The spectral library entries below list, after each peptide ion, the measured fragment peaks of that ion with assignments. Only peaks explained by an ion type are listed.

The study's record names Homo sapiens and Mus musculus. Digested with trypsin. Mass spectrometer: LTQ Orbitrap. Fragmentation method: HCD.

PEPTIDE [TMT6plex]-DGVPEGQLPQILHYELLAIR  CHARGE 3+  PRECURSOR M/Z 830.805
m/z=110.071; int=14; assignment=immonium H
m/z=136.076; int=2; assignment=immonium Y
m/z=158.092; int=2; assignment=y1-NH3
m/z=175.119; int=13; assignment=y1
m/z=183.149; int=8; assignment=int LP-CO
m/z=186.087; int=6; assignment=int GQ
m/z=197.128; int=2; assignment=int VP
m/z=198.124; int=6; assignment=int PQ-CO
m/z=199.107; int=5; assignment=int PE-CO
m/z=211.144; int=6; assignment=int LP
m/z=223.155; int=2; assignment=int LH-CO
m/z=226.118; int=35; assignment=int PQ
m/z=227.102; int=12; assignment=int PE
m/z=230.170; int=12; assignment=cleaved tag
m/z=242.150; int=2; assignment=int QL
m/z=251.150; int=7; assignment=int LH
m/z=271.176; int=3; assignment=y2-NH3
m/z=273.134; int=4; assignment=int HY-CO
m/z=284.124; int=7; assignment=int PEG
m/z=288.203; int=2; assignment=y2
m/z=293.113; int=4; assignment=int YE
m/z=301.130; int=6; assignment=int HY
m/z=339.203; int=16; assignment=int QLP
m/z=342.214; int=2; assignment=y3-NH3
m/z=345.197; int=7; assignment=b1
m/z=359.240; int=4; assignment=y3
m/z=364.234; int=2; assignment=int ILH
m/z=374.224; int=2; assignment=a2
m/z=402.219; int=18; assignment=b2
m/z=406.197; int=3; assignment=int YEL
m/z=412.162; int=4; assignment=int HYE-H2O
m/z=412.183; int=12; assignment=int PEGQ
m/z=414.213; int=3; assignment=int LHY
m/z=430.172; int=4; assignment=int HYE
m/z=452.287; int=3; assignment=int LPQI
m/z=472.324; int=4; assignment=y4
m/z=473.293; int=31; assignment=a3
m/z=483.277; int=2; assignment=b3-H2O
m/z=501.288; int=100; assignment=b3
m/z=507.790; int=4; assignment=y8(2+)
m/z=525.267; int=2; assignment=int PEGQL
m/z=543.256; int=6; assignment=int LHYE
m/z=585.408; int=11; assignment=y5
m/z=589.346; int=3; assignment=int PQILH
m/z=598.340; int=2; assignment=b4
m/z=699.386; int=4; assignment=a5
m/z=714.451; int=11; assignment=y6
m/z=727.382; int=22; assignment=b5
m/z=784.404; int=15; assignment=b6
m/z=877.514; int=24; assignment=y7
m/z=884.468; int=13; assignment=a7
m/z=912.463; int=44; assignment=b7
m/z=997.551; int=6; assignment=y8-NH3
m/z=1014.573; int=25; assignment=y8
m/z=1025.547; int=19; assignment=b8
m/z=1127.657; int=17; assignment=y9
m/z=1240.739; int=6; assignment=y10
m/z=1241.743; int=7; assignment=y10 isotope
m/z=1250.656; int=2; assignment=b10
m/z=1351.776; int=2; assignment=y11-NH3
m/z=1368.796; int=3; assignment=y11
m/z=1369.801; int=4; assignment=y11 isotope
m/z=1465.849; int=15; assignment=y12
m/z=1466.852; int=23; assignment=y12 isotope
Conf.: 0.90

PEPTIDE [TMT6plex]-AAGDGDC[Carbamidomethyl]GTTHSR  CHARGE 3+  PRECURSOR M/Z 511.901
m/z=110.072; int=21; assignment=immonium H
m/z=133.043; int=50; assignment=immonium C(cam)
m/z=145.061; int=3; assignment=int GD-CO
m/z=158.093; int=4; assignment=y1-NH3
m/z=159.077; int=4; assignment=int GT
m/z=173.056; int=14; assignment=int GD
m/z=175.119; int=30; assignment=y1
m/z=190.065; int=2; assignment=int C[Carbamidomethyl]G-CO
m/z=191.104; int=3; assignment=y3-H2O(2+)
m/z=200.109; int=20; assignment=y3(2+)
m/z=211.119; int=3; assignment=int TH-CO
m/z=218.060; int=5; assignment=int C[Carbamidomethyl]G
m/z=225.098; int=7; assignment=int HS
m/z=230.171; int=23; assignment=cleaved tag
m/z=239.114; int=14; assignment=int TH
m/z=241.628; int=5; assignment=y4-H2O(2+)
m/z=244.141; int=3; assignment=y2-H2O
m/z=245.125; int=5; assignment=y2-NH3
m/z=250.633; int=11; assignment=y4(2+)
m/z=262.151; int=46; assignment=y2
m/z=273.213; int=12; assignment=a1
m/z=276.065; int=2; assignment=int DC[Carbamidomethyl]
m/z=288.083; int=2; assignment=int DGD
m/z=292.152; int=3; assignment=y5-H2O(2+)
m/z=301.097; int=3; assignment=int C[Carbamidomethyl]GT-H2O
m/z=301.159; int=4; assignment=y5(2+)
m/z=301.208; int=32; assignment=b1
m/z=319.108; int=3; assignment=int C[Carbamidomethyl]GT
m/z=320.662; int=4; assignment=y6-H2O(2+)
m/z=326.147; int=3; assignment=int THS
m/z=329.668; int=4; assignment=y6(2+)
m/z=340.162; int=2; assignment=int TTH
m/z=344.250; int=7; assignment=a2
m/z=372.246; int=41; assignment=b2
m/z=381.200; int=4; assignment=y3-H2O
m/z=382.184; int=12; assignment=y3-NH3
m/z=397.184; int=4; assignment=int GTTH
m/z=399.211; int=46; assignment=y3
m/z=400.678; int=4; assignment=y7-H2O(2+)
m/z=401.171; int=8; assignment=y7-NH3(2+)
m/z=409.684; int=6; assignment=y7(2+)
m/z=429.268; int=58; assignment=b3
m/z=482.248; int=6; assignment=y4-H2O
m/z=483.232; int=6; assignment=y4-NH3
m/z=500.259; int=54; assignment=y4
m/z=544.295; int=100; assignment=b4
m/z=573.322; int=3; assignment=a5
m/z=584.281; int=2; assignment=y5-NH3
m/z=601.314; int=88; assignment=b5
m/z=640.318; int=14; assignment=y6-H2O
m/z=641.304; int=7; assignment=y6-NH3
m/z=658.329; int=71; assignment=y6
m/z=698.333; int=7; assignment=b6-H2O
m/z=716.344; int=97; assignment=b6
m/z=800.349; int=5; assignment=y7-H2O
m/z=801.336; int=5; assignment=y7-NH3
m/z=818.360; int=21; assignment=y7
m/z=848.379; int=5; assignment=a7
m/z=876.374; int=5; assignment=b7
m/z=915.383; int=2; assignment=b8-H2O
m/z=933.393; int=9; assignment=b8
m/z=990.411; int=3; assignment=y9
Conf.: 0.99

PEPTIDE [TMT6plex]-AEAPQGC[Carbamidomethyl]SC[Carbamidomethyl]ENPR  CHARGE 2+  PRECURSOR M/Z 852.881
m/z=112.087; int=4; assignment=immonium R-NH3
m/z=133.043; int=8; assignment=immonium C(cam)
m/z=158.092; int=7; assignment=y1-NH3
m/z=175.119; int=19; assignment=y1
m/z=198.123; int=4; assignment=int PQ-CO
m/z=218.059; int=3; assignment=int GC[Carbamidomethyl]
m/z=226.118; int=16; assignment=int PQ
m/z=230.170; int=87; assignment=cleaved tag
m/z=248.070; int=7; assignment=int C[Carbamidomethyl]S
m/z=255.145; int=35; assignment=y2-NH3
m/z=272.171; int=34; assignment=y2
m/z=273.212; int=32; assignment=a1
m/z=283.140; int=10; assignment=int PQG
m/z=290.080; int=5; assignment=int C[Carbamidomethyl]E
m/z=301.207; int=45; assignment=b1
m/z=369.188; int=20; assignment=y3-NH3
m/z=377.112; int=3; assignment=int SC[Carbamidomethyl]E
m/z=386.214; int=20; assignment=y3
m/z=402.255; int=42; assignment=a2
m/z=404.123; int=5; assignment=int C[Carbamidomethyl]EN
m/z=430.250; int=100; assignment=b2
m/z=443.170; int=8; assignment=int PQGC[Carbamidomethyl]
m/z=473.292; int=21; assignment=a3
m/z=491.155; int=3; assignment=int SC[Carbamidomethyl]EN
m/z=501.287; int=53; assignment=b3
m/z=515.257; int=6; assignment=y4
m/z=530.202; int=4; assignment=int PQGC[Carbamidomethyl]S
m/z=598.339; int=5; assignment=b4
m/z=675.287; int=6; assignment=y5
m/z=690.233; int=2; assignment=int PQGC[Carbamidomethyl]SC[Carbamidomethyl]
m/z=698.403; int=7; assignment=a5
m/z=726.397; int=17; assignment=b5
m/z=762.318; int=8; assignment=y6
m/z=783.419; int=12; assignment=b6
m/z=905.323; int=2; assignment=y7-NH3
m/z=915.454; int=7; assignment=a7
m/z=922.350; int=4; assignment=y7
m/z=943.449; int=6; assignment=b7
m/z=979.371; int=16; assignment=y8
m/z=1002.484; int=3; assignment=a8
m/z=1012.472; int=2; assignment=b8-H2O
m/z=1030.481; int=4; assignment=b8
m/z=1090.402; int=4; assignment=y9-NH3
m/z=1107.429; int=6; assignment=y9
m/z=1186.471; int=3; assignment=y10-H2O
m/z=1187.455; int=5; assignment=y10-NH3
m/z=1204.481; int=36; assignment=y10
m/z=1257.506; int=2; assignment=y11-H2O
m/z=1258.491; int=2; assignment=y11-NH3
m/z=1275.517; int=22; assignment=y11
m/z=1291.557; int=3; assignment=a10
m/z=1319.552; int=2; assignment=b10
m/z=1386.550; int=3; assignment=y12-H2O
m/z=1404.559; int=9; assignment=y12
m/z=1433.592; int=3; assignment=b11
Conf.: 0.99

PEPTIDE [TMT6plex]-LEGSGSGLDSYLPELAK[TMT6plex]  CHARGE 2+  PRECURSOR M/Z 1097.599
m/z=136.075; int=10; assignment=immonium Y
m/z=183.148; int=2; assignment=int LP-CO
m/z=199.107; int=4; assignment=int PE-CO
m/z=211.143; int=2; assignment=int LP
m/z=223.107; int=2; assignment=int SY-CO
m/z=227.102; int=14; assignment=int PE
m/z=230.170; int=100; assignment=cleaved tag
m/z=251.102; int=3; assignment=int SY
m/z=286.140; int=2; assignment=int GLD
m/z=315.259; int=19; assignment=a1
m/z=340.186; int=10; assignment=int LPE
m/z=343.254; int=25; assignment=b1
m/z=373.171; int=3; assignment=int SGLD
m/z=376.275; int=39; assignment=y1
m/z=411.223; int=3; assignment=int PELA
m/z=444.301; int=10; assignment=a2
m/z=447.312; int=22; assignment=y2
m/z=472.296; int=26; assignment=b2
m/z=529.318; int=15; assignment=b3
m/z=560.396; int=20; assignment=y3
m/z=588.354; int=8; assignment=a4
m/z=616.349; int=11; assignment=b4
m/z=671.428; int=2; assignment=y4-H2O
m/z=673.371; int=10; assignment=b5
m/z=689.438; int=4; assignment=y4
m/z=732.406; int=7; assignment=a6
m/z=760.402; int=13; assignment=b6
m/z=786.490; int=57; assignment=y5
m/z=789.429; int=2; assignment=a7
m/z=799.410; int=3; assignment=b7-H2O
m/z=817.423; int=16; assignment=b7
m/z=899.574; int=8; assignment=y6
m/z=902.512; int=7; assignment=a8
m/z=930.508; int=8; assignment=b8
m/z=1027.522; int=3; assignment=b9-H2O
m/z=1045.533; int=42; assignment=b9
m/z=1062.639; int=2; assignment=y7
m/z=1089.093; int=2; assignment=precursor-NH3(2+)
m/z=1104.571; int=3; assignment=a10
m/z=1114.556; int=9; assignment=b10-H2O
m/z=1115.557; int=9; assignment=b10-H2O isotope
m/z=1132.566; int=20; assignment=b10
m/z=1149.668; int=5; assignment=y8
m/z=1150.672; int=6; assignment=y8 isotope
m/z=1267.632; int=15; assignment=a11
m/z=1268.636; int=19; assignment=a11 isotope
m/z=1277.618; int=6; assignment=b11-H2O
m/z=1278.622; int=7; assignment=b11-H2O isotope
m/z=1295.628; int=14; assignment=b11
m/z=1296.630; int=19; assignment=b11 isotope
m/z=1380.718; int=3; assignment=a12
m/z=1381.718; int=5; assignment=a12 isotope
m/z=1408.713; int=7; assignment=b12
Conf.: 0.99

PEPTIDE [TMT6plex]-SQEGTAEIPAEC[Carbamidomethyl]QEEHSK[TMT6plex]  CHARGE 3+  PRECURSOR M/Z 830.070
m/z=110.071; int=10; assignment=immonium H
m/z=133.043; int=4; assignment=immonium C(cam)
m/z=141.102; int=10; assignment=int PA-CO
m/z=155.081; int=3; assignment=int TA-H2O
m/z=169.097; int=17; assignment=int PA
m/z=173.092; int=3; assignment=int TA
m/z=201.086; int=6; assignment=int AE
m/z=225.098; int=2; assignment=int HS
m/z=230.170; int=33; assignment=cleaved tag
m/z=249.098; int=3; assignment=int EH-H2O
m/z=258.108; int=4; assignment=int QE
m/z=267.108; int=3; assignment=int EH
m/z=272.069; int=4; assignment=int EC[Carbamidomethyl]-H2O
m/z=289.096; int=7; assignment=int C[Carbamidomethyl]Q
m/z=290.080; int=3; assignment=int EC[Carbamidomethyl]
m/z=291.681; int=3; assignment=y3-H2O(2+)
m/z=298.139; int=14; assignment=int PAE
m/z=300.687; int=4; assignment=y3(2+)
m/z=317.202; int=6; assignment=b1
m/z=356.202; int=2; assignment=y4-H2O(2+)
m/z=376.276; int=20; assignment=y1
m/z=400.128; int=2; assignment=int EC[Carbamidomethyl]Q-H2O
m/z=417.266; int=3; assignment=a2
m/z=418.138; int=4; assignment=int EC[Carbamidomethyl]Q
m/z=445.261; int=11; assignment=b2
m/z=445.298; int=3; assignment=y2-H2O
m/z=458.170; int=5; assignment=int PAEC[Carbamidomethyl]
m/z=463.308; int=47; assignment=y2
m/z=546.309; int=7; assignment=a3
m/z=574.303; int=16; assignment=b3
m/z=582.356; int=3; assignment=y3-H2O
m/z=586.227; int=3; assignment=int PAEC[Carbamidomethyl]Q
m/z=600.367; int=30; assignment=y3
m/z=631.324; int=14; assignment=b4
m/z=704.377; int=10; assignment=a5
m/z=711.398; int=6; assignment=y4-H2O
m/z=714.361; int=13; assignment=b5-H2O
m/z=715.270; int=3; assignment=int PAEC[Carbamidomethyl]QE
m/z=722.338; int=2; assignment=y10(2+)
m/z=722.840; int=3; assignment=y10(2+) isotope
m/z=729.409; int=14; assignment=y4
m/z=732.372; int=32; assignment=b5
m/z=775.414; int=10; assignment=a6
m/z=785.399; int=6; assignment=b6-H2O
m/z=803.409; int=41; assignment=b6
m/z=840.440; int=5; assignment=y5-H2O
m/z=858.450; int=9; assignment=y5
m/z=904.456; int=23; assignment=a7
m/z=914.441; int=5; assignment=b7-H2O
m/z=932.451; int=100; assignment=b7
m/z=969.486; int=5; assignment=y6-NH3
m/z=986.508; int=3; assignment=y6
m/z=1017.540; int=7; assignment=a8
m/z=1027.525; int=3; assignment=b8-H2O
m/z=1045.535; int=25; assignment=b8
m/z=1146.538; int=4; assignment=y7
m/z=1443.668; int=6; assignment=y10
m/z=1444.670; int=8; assignment=y10 isotope
Conf.: 0.99